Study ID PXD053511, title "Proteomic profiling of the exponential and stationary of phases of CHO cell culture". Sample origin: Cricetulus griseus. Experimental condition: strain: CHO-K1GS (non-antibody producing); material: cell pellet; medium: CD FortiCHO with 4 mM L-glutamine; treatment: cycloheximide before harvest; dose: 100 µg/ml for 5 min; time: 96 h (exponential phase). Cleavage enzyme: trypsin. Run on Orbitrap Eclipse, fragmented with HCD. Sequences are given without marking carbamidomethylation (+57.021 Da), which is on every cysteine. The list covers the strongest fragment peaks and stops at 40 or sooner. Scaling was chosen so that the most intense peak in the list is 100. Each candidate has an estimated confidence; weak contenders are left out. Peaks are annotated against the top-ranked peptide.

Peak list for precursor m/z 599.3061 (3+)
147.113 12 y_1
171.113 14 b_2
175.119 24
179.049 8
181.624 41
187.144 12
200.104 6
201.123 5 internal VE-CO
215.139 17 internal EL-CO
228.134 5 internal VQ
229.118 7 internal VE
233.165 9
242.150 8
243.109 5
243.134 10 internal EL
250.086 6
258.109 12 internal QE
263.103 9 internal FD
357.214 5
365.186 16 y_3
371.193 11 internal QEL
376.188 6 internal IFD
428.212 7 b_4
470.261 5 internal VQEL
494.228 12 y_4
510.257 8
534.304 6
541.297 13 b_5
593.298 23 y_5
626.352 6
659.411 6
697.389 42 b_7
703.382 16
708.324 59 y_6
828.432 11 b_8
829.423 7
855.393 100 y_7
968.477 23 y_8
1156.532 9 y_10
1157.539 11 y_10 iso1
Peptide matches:
#1 AVQELVGMIFDVESMK: 99%
Modifications: none | Elemental formula: C79H130N18O25S2 | Precursor neutral mass: 1794.896 Da | Stretches of unproven order: A1-V2, Q3-E4, S14-M15